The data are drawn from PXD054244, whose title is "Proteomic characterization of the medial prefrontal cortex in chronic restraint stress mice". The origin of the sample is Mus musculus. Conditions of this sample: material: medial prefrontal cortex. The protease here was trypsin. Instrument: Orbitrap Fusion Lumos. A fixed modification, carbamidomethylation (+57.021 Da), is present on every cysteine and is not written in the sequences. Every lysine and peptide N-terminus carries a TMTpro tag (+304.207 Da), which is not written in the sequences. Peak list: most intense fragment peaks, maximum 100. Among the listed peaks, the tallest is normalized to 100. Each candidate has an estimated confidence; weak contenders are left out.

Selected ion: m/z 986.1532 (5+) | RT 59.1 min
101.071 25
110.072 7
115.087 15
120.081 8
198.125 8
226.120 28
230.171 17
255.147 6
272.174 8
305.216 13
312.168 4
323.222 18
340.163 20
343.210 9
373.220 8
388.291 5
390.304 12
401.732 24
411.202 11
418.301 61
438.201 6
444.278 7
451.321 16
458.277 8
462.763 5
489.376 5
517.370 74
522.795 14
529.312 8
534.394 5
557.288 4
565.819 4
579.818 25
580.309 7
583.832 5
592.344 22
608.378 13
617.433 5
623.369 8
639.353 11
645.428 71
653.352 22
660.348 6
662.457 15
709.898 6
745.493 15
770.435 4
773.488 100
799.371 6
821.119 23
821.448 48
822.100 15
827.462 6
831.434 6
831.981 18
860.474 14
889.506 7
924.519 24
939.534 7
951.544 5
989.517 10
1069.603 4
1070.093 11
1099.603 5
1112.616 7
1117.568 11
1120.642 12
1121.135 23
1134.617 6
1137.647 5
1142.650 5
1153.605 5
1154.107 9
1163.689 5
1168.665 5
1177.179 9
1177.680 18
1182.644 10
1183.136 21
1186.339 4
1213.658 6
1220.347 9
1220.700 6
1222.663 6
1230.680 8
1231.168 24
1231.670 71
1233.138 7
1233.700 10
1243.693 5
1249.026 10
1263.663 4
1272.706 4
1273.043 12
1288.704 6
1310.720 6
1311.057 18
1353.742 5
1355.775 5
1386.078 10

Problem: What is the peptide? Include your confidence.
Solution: LVQQPQNASTFINRPALGILPPENFVDKLQESLMSVAPR
How sure: 99%

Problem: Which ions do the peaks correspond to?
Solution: 101.071 (imm(Q)) | 120.081 (imm(F)) | 255.147 (y(2)-NH3) | 272.174 (y(2)) | 305.216 (whole tag) | 340.163 (internal-PQN) | 343.210 (y(3)) | 390.304 (a(1)) | 411.202 (internal-PQNA) | 418.301 (b(1)) | 438.201 (internal-PPEN) | 489.376 (a(2)) | 517.370 (b(2)) | 529.312 (y(5)) | 617.433 (a(3)) | 645.428 (b(3)) | 660.348 (y(6)) | 745.493 (a(4)) | 773.488 (b(4)) | 821.119 (y(19)+++) | 821.448 (y(19)+++ 13C) | 831.981 (y(12)++) | 860.474 (y(8)) | 889.506 (y(13)++) | 951.544 (b(14)++) | 989.517 (y(9)) | 1069.603 (y(16)++) | 1117.568 (y(10)) | 1120.642 (b(18)++) | 1121.135 (b(18)++ 13C) | 1168.665 (b(19)-NH3++) | 1177.179 (b(19)++) | 1177.680 (b(19)++ 13C) | 1182.644 (y(18)++) | 1183.136 (y(18)++ 13C) | 1213.658 (y(11)-NH3) | 1222.663 (y(19)-NH3++) | 1230.680 (y(11)) | 1231.168 (y(19)++) | 1233.700 (b(20)++) | 1353.742 (b(10)-H2O)

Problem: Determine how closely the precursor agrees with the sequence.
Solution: Against the calculated m/z of 986.1490, the error is +4.3 ppm.